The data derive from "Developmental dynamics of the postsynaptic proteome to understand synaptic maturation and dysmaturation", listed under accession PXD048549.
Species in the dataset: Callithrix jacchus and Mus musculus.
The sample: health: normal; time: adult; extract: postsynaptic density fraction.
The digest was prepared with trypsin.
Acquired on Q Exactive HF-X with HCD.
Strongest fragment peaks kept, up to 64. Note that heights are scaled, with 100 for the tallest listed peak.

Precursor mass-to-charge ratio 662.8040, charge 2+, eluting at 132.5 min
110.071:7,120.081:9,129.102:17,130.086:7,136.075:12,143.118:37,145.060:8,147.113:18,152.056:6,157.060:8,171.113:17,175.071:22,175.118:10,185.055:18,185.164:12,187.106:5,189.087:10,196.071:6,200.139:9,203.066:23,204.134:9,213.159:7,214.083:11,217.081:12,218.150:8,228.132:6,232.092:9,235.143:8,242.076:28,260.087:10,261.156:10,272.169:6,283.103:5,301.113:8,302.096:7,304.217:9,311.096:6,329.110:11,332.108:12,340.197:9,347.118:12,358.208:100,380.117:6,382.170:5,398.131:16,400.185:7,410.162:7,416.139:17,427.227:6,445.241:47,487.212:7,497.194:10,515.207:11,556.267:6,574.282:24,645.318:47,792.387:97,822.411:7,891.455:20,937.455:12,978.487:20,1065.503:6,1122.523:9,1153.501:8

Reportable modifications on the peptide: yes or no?
No, none.

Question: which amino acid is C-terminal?
Residue: lysine (K).

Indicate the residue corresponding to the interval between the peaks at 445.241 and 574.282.
The observed gap, 129.041, agrees with the residue mass of glutamate (E), 129.043.

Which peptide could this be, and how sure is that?
DSGSSVFAESPGGK
Confidence in the match: very strong

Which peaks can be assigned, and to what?
120.081 F immonium, 129.102 y1-H2O, 130.086 y1-NH3, 145.060 int(SG), 147.113 y1, 175.071 a2, 185.055 b2-H2O, 187.106 y2-NH3, 189.087 int(ES-CO), 203.066 b2, 204.134 y2, 217.081 int(ES), 232.092 a3, 242.076 b3-H2O, 260.087 b3, 261.156 y3, 329.110 b4-H2O, 340.197 y4-H2O, 347.118 b4, 358.208 y4, 416.139 b5-H2O, 427.227 y5-H2O, 445.241 y5, 515.207 b6-H2O, 556.267 y6-H2O, 574.282 y6, 645.318 y7, 792.387 y8, 891.455 y9, 978.487 y10

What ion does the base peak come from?
Ion: y4. m/z: 358.208. Corresponds to the last 4 residues (PGGK), charge 1+.

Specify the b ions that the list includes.
b2, b3 and b4.

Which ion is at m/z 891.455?
The annotation at m/z 891.455 is y9, which stands for the last 9 residues (VFAESPGGK), charge 1+.

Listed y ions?
y1, y2, y3, y4, y5, y6, y7, y8, y9 and y10.